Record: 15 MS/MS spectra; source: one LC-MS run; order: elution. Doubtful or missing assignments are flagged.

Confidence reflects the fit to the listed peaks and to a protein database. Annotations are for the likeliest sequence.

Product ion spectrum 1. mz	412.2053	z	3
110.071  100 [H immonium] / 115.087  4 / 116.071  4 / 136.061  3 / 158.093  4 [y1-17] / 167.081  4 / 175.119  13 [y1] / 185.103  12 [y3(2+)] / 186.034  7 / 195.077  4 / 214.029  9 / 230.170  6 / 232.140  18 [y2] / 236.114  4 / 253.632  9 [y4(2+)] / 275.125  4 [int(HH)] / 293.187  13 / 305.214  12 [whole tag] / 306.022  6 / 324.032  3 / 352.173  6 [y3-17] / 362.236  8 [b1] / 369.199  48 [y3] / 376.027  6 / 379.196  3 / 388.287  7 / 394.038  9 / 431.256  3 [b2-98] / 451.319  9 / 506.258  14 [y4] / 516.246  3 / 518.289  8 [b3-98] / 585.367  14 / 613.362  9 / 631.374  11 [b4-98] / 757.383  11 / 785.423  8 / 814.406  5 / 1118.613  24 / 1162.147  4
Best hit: (+304.21)-GS(+79.97)SLHHGR
Assignment confidence: 70%
Competing matches: (+304.21)-GSS(+79.97)LHHGR - 30%
These differ only in where the modification sits.

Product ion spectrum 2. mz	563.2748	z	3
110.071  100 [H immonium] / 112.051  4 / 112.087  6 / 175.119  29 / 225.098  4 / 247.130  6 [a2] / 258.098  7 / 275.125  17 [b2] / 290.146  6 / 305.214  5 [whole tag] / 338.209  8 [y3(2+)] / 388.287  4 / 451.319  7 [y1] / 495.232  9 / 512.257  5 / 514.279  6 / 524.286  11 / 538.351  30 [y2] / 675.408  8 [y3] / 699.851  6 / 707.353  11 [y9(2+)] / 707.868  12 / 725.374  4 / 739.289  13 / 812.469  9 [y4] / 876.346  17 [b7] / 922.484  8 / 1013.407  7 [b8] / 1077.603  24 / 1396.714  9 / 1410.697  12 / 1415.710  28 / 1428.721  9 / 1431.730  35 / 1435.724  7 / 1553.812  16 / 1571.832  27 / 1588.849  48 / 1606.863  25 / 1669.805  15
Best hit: HHEDEIDHHSK(+304.21)
Assignment confidence: 99%

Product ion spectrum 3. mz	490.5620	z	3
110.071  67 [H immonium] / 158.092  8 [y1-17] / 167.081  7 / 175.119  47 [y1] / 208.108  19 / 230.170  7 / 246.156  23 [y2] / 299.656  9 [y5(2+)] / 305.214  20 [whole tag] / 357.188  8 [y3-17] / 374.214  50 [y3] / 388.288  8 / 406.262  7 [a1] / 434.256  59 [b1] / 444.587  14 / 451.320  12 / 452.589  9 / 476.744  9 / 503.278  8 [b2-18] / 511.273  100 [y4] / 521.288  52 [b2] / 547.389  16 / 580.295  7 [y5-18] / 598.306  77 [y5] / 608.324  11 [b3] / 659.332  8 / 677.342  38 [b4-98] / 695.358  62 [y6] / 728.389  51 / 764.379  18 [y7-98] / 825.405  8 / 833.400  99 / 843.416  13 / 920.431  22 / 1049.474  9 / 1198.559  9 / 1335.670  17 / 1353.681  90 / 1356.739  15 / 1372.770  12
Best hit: (+304.21)-ESSS(+79.97)PSHQAR
Assignment confidence: 98%

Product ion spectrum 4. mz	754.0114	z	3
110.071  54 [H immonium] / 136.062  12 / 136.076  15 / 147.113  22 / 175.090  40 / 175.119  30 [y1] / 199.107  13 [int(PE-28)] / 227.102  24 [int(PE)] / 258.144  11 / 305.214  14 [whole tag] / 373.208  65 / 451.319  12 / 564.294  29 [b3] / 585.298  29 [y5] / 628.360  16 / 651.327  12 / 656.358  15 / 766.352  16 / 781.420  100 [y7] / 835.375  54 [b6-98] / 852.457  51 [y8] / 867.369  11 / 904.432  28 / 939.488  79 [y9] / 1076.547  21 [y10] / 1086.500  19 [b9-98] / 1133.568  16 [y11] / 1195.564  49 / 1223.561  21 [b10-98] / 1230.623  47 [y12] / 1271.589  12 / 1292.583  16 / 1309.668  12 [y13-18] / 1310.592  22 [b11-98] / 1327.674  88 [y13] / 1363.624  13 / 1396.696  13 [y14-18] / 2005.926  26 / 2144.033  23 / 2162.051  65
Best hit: (+304.21)-GSN(+0.98)S(+79.97)DSPPGHSAPVPSPER
Assignment confidence: 90%

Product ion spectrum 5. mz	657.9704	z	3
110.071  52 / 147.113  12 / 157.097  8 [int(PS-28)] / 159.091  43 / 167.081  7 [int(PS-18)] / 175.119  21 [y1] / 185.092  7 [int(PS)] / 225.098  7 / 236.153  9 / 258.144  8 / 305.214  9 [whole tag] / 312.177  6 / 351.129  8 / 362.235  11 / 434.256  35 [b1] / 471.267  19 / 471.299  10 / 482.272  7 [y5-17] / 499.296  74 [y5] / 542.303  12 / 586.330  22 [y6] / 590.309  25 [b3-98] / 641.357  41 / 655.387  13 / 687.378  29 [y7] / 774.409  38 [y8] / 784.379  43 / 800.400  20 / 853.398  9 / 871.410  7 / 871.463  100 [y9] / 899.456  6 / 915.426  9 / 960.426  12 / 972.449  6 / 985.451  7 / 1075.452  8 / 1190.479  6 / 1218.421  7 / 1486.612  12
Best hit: (+304.21)-ESS(+79.97)PNSN(+0.98)PSTSPGGIR
Assignment confidence: 45%
Competing matches: (+304.21)-ESS(+79.97)PN(+0.98)SNPSTSPGGIR - 40%

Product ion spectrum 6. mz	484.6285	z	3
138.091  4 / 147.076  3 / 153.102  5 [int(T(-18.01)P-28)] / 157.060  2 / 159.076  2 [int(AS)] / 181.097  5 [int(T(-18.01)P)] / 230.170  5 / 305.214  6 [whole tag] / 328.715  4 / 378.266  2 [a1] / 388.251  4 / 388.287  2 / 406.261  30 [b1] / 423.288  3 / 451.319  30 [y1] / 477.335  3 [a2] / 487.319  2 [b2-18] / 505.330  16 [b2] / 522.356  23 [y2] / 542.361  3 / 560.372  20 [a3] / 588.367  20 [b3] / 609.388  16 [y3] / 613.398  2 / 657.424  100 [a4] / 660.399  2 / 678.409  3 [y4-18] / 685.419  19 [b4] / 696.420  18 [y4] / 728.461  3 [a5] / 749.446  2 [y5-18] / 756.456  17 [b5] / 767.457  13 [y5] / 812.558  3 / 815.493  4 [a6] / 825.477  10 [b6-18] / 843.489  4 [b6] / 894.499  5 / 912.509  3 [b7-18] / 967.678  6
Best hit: (+304.21)-TVT(-18.01)PASSAK(+304.21)
Assignment confidence: 85%
Competing matches: other - 15%

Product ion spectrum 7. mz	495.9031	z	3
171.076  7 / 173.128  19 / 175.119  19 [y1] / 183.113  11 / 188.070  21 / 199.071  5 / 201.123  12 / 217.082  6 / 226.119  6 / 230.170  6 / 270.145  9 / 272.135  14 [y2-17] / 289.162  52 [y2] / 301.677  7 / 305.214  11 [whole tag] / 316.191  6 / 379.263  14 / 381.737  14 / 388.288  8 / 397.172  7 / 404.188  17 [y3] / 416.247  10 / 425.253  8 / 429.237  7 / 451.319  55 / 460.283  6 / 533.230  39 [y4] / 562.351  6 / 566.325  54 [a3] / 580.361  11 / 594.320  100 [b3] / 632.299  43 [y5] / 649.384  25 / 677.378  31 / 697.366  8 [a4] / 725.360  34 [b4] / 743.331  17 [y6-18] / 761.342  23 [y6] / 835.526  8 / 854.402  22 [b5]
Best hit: (+304.21)-GS(-18.01)YMEVEDNR
Assignment confidence: 85%
Competing matches: other - 15%

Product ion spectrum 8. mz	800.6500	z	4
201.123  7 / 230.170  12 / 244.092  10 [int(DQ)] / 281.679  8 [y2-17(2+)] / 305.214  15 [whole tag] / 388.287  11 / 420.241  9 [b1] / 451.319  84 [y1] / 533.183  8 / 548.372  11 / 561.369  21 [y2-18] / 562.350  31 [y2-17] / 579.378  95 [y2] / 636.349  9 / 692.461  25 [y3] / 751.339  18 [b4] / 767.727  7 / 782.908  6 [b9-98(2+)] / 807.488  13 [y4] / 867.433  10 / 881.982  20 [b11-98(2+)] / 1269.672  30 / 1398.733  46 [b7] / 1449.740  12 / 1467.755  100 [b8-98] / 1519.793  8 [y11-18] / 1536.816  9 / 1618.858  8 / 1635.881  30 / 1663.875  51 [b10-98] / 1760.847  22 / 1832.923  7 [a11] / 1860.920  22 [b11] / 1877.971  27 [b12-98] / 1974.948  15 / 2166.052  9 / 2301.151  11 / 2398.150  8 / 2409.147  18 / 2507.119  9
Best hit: (+304.21)-DSEDSK(+304.21)QS(+79.97)PVVN(+0.98)SSDQDIQK(+304.21)
Assignment confidence: 70%
Competing matches: (+304.21)-DSEDSK(+304.21)QS(+79.97)PVVNSSDQ(+0.98)DIQK(+304.21) - 10%; (+304.21)-DSEDSK(+304.21)QS(+79.97)PVVNSSDQDIQK(+304.21) via the M+1 peak - 10%
The 1 Da shift has two readings: isotope or deamidation.

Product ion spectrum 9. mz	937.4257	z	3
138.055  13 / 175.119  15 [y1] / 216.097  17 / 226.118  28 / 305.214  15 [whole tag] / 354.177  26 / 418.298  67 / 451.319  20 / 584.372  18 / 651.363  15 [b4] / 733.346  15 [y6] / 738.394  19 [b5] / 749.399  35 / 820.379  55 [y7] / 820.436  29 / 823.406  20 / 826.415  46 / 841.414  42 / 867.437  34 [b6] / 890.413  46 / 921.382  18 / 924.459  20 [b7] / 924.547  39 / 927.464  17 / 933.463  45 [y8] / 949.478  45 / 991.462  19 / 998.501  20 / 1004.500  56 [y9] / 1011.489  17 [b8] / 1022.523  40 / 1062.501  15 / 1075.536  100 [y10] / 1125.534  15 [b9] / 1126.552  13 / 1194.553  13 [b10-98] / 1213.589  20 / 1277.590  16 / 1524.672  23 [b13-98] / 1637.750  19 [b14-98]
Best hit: (+304.21)-ASTSSEGSNS(+79.97)TDNIAALSTEQEAR
Assignment confidence: 70%
Competing matches: (+304.21)-ASTSSEGSNST(+79.97)DNIAALSTEQEAR - 30%
These differ only in where the modification sits.

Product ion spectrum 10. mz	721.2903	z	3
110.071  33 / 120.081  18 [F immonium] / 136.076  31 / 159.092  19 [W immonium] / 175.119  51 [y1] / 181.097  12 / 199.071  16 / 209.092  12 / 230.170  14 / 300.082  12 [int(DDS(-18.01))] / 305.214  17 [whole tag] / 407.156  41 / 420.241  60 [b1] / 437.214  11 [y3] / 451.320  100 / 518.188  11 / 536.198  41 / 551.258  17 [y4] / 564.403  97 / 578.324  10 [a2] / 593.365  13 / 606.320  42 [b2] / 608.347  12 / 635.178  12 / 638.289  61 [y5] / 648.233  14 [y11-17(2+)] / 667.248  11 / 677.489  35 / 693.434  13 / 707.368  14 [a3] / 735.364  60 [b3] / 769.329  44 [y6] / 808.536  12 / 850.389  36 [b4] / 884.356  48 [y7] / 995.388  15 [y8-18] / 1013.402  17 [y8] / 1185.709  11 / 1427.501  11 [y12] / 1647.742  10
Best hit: (+304.21)-DWEDDS(-18.01)DEDMSNFDR
Assignment confidence: 70%
Competing matches: (+304.21)-DWEDDSD(-18.01)EDMSNFDR - 10%; (+304.21)-DWEDD(-18.01)SDEDMSNFDR - 5%
These differ only in where the modification sits.

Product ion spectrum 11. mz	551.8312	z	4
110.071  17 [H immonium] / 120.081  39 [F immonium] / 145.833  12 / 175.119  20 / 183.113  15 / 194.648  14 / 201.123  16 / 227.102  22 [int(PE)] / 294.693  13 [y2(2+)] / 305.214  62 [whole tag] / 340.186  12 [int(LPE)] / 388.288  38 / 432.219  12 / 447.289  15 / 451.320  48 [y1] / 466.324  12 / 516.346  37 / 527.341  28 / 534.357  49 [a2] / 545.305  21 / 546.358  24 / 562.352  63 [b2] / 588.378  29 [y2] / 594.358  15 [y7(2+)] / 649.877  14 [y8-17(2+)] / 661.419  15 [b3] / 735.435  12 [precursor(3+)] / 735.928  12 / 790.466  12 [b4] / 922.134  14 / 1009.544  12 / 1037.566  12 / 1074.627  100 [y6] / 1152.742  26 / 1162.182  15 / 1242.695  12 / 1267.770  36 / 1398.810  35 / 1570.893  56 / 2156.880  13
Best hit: EK(+304.21)VEVQLPELFHK(+304.21)
Assignment confidence: 99%

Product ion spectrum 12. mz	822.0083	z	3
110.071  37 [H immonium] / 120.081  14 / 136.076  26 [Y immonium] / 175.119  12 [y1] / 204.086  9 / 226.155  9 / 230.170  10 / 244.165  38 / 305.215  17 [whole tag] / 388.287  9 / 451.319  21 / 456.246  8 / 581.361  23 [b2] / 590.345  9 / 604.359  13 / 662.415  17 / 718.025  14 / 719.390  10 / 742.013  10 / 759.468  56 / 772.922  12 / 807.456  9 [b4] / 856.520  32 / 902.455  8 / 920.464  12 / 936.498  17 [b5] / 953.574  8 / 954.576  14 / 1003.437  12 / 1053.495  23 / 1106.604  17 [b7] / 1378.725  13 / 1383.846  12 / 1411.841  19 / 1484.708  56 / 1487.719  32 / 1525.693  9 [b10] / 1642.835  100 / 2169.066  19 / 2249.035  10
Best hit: (+304.21)-YLPEEVAHS(+79.97)DIS(+79.97)ETS(+79.97)SR
Assignment confidence: 20%
Competing matches: (+304.21)-YLPEEVAHS(+79.97)DIS(+79.97)ETSS(+79.97)R - 15%; (+304.21)-YLPEEVAHS(+79.97)DIS(+79.97)ET(+79.97)SSR - 10%; (+304.21)-YLPEEVAHS(+79.97)DISETS(+79.97)S(+79.97)R - 5%; other - 50%
These differ only in where the modification sits.

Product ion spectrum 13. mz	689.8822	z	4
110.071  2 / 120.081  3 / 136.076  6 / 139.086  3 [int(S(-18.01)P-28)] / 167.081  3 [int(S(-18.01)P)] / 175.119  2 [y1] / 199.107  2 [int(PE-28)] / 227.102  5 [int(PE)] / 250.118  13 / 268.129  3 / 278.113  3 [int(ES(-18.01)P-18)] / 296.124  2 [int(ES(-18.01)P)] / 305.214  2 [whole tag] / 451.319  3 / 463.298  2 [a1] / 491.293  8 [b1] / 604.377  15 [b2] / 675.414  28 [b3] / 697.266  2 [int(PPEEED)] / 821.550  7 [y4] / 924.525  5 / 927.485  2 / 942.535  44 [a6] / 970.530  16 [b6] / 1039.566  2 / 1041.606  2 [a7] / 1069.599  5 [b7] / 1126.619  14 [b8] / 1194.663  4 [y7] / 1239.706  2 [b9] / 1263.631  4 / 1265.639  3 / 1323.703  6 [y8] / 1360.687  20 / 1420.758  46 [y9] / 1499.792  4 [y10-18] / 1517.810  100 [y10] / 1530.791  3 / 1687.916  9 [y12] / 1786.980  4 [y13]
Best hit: (+304.21)-WLAES(-18.01)PVGLPPEEEDK(+304.21)LTR
Assignment confidence: 80%
Competing matches: (+304.21)-WLAE(-18.01)SPVGLPPEEEDK(+304.21)LTR - 10%
These differ only in where the modification sits.

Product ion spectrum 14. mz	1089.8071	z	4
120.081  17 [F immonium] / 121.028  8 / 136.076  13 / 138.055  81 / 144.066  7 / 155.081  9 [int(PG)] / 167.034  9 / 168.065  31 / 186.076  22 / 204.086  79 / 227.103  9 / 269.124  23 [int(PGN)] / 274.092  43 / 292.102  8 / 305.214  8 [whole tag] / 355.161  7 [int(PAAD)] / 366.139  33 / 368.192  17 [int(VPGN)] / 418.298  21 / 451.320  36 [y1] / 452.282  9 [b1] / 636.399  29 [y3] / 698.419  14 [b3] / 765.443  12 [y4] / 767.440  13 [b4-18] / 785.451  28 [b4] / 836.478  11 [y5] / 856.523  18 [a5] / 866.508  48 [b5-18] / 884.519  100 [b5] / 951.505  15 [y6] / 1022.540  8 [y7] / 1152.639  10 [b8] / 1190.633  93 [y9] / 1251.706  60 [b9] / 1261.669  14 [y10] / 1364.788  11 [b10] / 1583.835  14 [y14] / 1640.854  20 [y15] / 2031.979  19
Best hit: (+304.21)-FFVSVPGNVLATLNGSVLDS(+79.97)PSEGPGPAAPAADAEGQK(+304.21) via the M+1 peak
Assignment confidence: 50%
Competing matches: (+304.21)-FFVSVPGNVLATLNGS(+79.97)VLDSPSEGPGPAAPAADAEGQK(+304.21) via the M+1 peak - 15%; (+304.21)-FFVSVPGNVLATLNGSVLDSPS(+79.97)EGPGPAAPAADAEGQK(+304.21) via the M+1 peak - 10%; (+304.21)-FFVSVPGNVLAT(+79.97)LNGSVLDSPSEGPGPAAPAADAEGQK(+304.21) via the M+1 peak - 10%; other - 15%
These differ only in where the modification sits.

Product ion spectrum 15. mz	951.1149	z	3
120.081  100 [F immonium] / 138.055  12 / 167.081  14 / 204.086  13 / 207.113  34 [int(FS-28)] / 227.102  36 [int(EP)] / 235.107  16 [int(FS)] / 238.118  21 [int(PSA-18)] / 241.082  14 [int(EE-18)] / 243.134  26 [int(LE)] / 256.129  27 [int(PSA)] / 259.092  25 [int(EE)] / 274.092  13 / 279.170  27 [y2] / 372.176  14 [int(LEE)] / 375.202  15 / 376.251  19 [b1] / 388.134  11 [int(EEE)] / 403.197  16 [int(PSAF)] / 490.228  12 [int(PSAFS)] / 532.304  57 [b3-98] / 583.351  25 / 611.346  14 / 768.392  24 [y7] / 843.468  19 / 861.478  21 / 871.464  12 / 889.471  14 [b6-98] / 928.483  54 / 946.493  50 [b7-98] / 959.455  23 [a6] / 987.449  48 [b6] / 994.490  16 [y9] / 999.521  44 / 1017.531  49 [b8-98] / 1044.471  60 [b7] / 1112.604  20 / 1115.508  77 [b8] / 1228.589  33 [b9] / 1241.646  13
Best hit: (+304.21)-ASS(+79.97)PPYGALEEELEPEPSAFSFL
Assignment confidence: 85%
Competing matches: (+304.21)-AS(+79.97)SPPYGALEEELEPEPSAFSFL - 5%
These differ only in where the modification sits.

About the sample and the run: Sample species: Rattus norvegicus. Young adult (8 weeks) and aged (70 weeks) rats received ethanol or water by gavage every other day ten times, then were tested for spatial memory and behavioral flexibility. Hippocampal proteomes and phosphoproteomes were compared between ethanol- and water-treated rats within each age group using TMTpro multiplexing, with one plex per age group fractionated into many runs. Sample details: material: hippocampus; time: young adult (8 weeks old at start); extract: phosphopeptide enrichment; tmt mix: ethanol gavage and water gavage rats; fraction: 3. Protein cleavage by trypsin. The data come from Q Exactive HF.